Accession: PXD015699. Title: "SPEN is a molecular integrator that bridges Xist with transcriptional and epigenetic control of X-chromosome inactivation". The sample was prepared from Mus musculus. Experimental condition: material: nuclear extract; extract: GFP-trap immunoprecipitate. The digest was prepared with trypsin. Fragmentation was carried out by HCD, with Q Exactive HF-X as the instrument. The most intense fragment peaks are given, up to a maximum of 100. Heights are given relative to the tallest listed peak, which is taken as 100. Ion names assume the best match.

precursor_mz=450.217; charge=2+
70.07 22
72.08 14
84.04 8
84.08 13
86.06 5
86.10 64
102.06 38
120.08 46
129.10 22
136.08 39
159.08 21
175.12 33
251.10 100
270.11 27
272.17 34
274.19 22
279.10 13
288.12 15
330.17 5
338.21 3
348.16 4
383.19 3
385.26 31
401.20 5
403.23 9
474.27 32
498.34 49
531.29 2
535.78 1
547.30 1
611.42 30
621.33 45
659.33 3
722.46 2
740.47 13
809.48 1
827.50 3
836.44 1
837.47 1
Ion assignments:
a2: 251.10
immonium F: 120.08
y5: 621.33
immonium Y: 136.08
immonium E: 102.06
y1: 175.12
y4: 474.27
y2: 274.19
immonium V: 72.08
b2: 279.10
y3: 403.23
immonium E-H2O: 84.04
internal FAE: 348.16
Suggested sequence: DYFAEVR 99%
Modifications: none
Chemical formula: C41H58N10O13
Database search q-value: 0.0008
Protein match: Transcription factor 7-like 1 (Tcf7l1, Q9Z1J1)
Residues: 97-103
Protein's organism: Mus musculus
Measured neutral mass: 898.419 Da
Order taken from the database: D1-Y2
Likely interfering peptide: ASELLLPR (2+, m/z 449.77): b2 159.08, y2 272.17, b3 288.12, y3 385.26, b4 401.20, y4 498.34, y5 611.42, y6 740.47, y7 827.50